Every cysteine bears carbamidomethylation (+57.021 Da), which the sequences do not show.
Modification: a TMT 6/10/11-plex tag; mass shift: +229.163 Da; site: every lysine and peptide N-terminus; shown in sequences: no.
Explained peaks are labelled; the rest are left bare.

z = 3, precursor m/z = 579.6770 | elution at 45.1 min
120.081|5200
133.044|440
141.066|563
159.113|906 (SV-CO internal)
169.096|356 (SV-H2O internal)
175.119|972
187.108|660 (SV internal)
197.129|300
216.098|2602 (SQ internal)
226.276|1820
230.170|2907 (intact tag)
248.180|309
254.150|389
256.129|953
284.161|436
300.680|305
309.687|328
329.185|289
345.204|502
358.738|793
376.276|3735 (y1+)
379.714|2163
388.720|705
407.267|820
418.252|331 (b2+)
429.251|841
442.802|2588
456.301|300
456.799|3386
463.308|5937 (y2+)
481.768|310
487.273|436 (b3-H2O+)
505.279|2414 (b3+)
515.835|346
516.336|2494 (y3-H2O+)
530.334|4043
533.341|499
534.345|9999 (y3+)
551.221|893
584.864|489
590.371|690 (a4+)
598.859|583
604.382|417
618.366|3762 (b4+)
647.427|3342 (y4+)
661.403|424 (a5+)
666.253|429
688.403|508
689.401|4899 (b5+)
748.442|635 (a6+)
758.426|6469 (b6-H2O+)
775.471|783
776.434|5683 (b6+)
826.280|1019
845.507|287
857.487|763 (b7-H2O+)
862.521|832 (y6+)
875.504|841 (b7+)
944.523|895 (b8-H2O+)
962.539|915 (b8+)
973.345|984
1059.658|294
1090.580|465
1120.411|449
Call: STSLASVSQLASK, confident, 99%
Modified residues: only the fixed ones
Elemental formula: C69[13C]8H135N17[15N]2O25
Calculated monoisotopic mass: 1736.0086 Da
Precursor mass error: +0.4 ppm
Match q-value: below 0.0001
Source protein: CDKN2A-interacting protein (CDKN2AIP, Q9NXV6)
Position in protein: 387-399
Measured neutral mass: 1736.009 Da

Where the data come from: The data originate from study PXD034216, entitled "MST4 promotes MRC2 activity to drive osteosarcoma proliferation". Source organism: Homo sapiens. The sample: strain: SaOS-2; material: osteosarcoma cells; tmt mix: MST4 overexpression and empty vector control, three replicates each. Cleavage enzyme: trypsin. Mass spectrometer Orbitrap Fusion, fragmentation HCD.